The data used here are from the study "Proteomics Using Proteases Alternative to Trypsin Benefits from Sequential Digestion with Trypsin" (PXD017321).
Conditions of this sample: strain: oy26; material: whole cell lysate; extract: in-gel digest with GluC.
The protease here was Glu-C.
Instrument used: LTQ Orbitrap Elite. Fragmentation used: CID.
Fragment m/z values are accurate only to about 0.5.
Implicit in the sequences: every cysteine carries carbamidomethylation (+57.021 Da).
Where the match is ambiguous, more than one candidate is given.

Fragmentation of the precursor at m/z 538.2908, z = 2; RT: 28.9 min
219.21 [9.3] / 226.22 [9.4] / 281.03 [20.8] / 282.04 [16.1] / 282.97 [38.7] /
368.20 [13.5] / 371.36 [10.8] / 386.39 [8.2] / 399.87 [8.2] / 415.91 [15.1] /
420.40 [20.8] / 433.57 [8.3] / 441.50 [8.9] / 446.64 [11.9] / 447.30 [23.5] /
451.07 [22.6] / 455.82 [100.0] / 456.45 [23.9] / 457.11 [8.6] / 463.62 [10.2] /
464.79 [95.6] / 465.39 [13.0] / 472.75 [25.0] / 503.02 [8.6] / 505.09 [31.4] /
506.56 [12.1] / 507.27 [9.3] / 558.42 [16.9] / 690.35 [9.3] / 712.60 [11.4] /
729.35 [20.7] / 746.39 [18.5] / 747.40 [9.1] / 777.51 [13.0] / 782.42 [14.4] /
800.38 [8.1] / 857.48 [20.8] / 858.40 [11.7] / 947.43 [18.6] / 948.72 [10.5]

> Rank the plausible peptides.
1) KGLSTAGNKAE [99%]

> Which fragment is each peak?
b_10-H2O^2+ 455.82, b_10^2+ 464.79, b_9 857.48, b_8 729.35, y_10 947.43, b_6 558.42, b_4-H2O 368.20, y_8 777.51, b_9 iso1 858.40, y_2 219.21, y_7 690.35, b_4 386.39

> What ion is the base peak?
Assignment for m/z 455.82: b_10-H2O^2+, i.e. the first 10 residues (KGLSTAGNKA), charge 2+ after loss of water.

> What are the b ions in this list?
b4, b6, b8, b9 and b10.

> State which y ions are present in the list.
y2, y7, y8 and y10.